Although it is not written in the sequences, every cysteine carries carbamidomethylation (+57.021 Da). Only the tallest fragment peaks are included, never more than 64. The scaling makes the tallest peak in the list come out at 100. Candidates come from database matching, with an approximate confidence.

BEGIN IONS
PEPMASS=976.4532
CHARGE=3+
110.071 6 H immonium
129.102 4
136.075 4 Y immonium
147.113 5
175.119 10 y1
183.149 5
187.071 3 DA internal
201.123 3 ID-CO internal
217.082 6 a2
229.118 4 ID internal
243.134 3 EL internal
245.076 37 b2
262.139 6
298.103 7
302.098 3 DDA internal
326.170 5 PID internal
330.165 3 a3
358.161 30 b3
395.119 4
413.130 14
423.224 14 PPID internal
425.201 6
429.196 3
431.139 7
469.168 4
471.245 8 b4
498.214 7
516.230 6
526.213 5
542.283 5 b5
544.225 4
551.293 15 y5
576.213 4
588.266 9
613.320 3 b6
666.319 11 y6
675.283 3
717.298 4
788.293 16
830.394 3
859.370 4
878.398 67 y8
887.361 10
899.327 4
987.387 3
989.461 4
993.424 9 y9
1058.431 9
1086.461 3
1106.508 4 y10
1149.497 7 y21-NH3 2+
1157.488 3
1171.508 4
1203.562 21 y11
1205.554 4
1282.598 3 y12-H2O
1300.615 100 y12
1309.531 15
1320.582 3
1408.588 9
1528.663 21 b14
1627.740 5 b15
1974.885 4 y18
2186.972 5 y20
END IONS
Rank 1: DELLAAQPDHDAHDVPPIDPDDAAAYR
Confidence: 99%
Modified residues: none
Formula: C126H187N35O46
Error: +0.3 ppm
From protein: SFRICE_019526 (LOC118268857, A0A2H1VDG5)
Protein positions: 547-573
Species: Spodoptera frugiperda
Measured neutral mass: 2926.338 Da

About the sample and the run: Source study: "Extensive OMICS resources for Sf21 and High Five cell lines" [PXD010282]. Species listed for the study: Spodoptera frugiperda and Trichoplusia ni. Conditions of this sample: strain: Sf21; material: cells; extract: tryptic peptides, high pH reversed-phase prefractionated; method: MaxQuant Andromeda peak list, HCD FTMS. Peptides were generated by digestion with trypsin. Where isotope peaks gave a fragment's charge, it was converted to its singly charged m/z.